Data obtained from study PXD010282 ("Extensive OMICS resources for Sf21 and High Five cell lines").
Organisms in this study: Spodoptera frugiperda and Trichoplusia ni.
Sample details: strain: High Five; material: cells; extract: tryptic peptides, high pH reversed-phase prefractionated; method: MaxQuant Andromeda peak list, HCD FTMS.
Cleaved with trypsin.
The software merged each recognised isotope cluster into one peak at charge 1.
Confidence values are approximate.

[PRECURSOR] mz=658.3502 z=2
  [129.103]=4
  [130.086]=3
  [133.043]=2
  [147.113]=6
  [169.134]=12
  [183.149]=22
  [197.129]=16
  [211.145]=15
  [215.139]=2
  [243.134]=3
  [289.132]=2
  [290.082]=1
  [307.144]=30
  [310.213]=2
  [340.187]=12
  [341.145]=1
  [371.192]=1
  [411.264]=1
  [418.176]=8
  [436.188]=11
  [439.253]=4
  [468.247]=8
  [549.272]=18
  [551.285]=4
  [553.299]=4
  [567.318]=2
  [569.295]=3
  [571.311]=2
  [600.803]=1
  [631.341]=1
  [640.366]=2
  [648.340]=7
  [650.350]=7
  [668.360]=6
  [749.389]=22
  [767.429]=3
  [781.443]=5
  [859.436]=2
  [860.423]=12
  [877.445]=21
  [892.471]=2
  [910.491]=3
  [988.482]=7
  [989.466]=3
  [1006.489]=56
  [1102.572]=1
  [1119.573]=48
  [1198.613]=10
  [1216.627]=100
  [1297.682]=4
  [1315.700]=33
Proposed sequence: VPLEQTVLEC[Carbamidomethyl]K
Posterior probability: 0.99
Molecular formula: C57H98N14O19S | Bond coverage: 10 of 10 | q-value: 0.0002 | Species: Trichoplusia ni | Measured neutral mass: 1314.686 Da | Residues whose order the peaks leave open: none
Assigned peaks: 1216.627 = y10, 1006.489 = y8, 1119.573 = y9, 1315.700 = precursor, 307.144 = y2, 749.389 = y6, 183.149 = PL-CO internal, 877.445 = y7, 549.272 = y4, 197.129 = b2, 211.145 = PL internal, 340.187 = PLE internal, 860.423 = y7-NH3, 169.134 = a2, 436.188 = y3, 1198.613 = y10-H2O, 468.247 = PLEQ internal, 418.176 = y3-H2O, 648.340 = y5, 988.482 = y8-H2O, 650.350 = b6-H2O, 668.360 = b6, 147.113 = y1, 439.253 = b4, 551.285 = y9-H2O++, 129.103 = y1-H2O, 569.295 = PLEQT internal, 989.466 = y8-NH3, 243.134 = LE internal, 767.429 = b7, 130.086 = y1-NH3, 310.213 = b3, 859.436 = y7-H2O, 289.132 = y2-H2O, 567.318 = b5, 215.139 = LE-CO internal, 133.043 = immonium C(cam), 640.366 = a6, 371.192 = LEQ internal, 290.082 = EC[Carbamidomethyl] internal, 411.264 = a4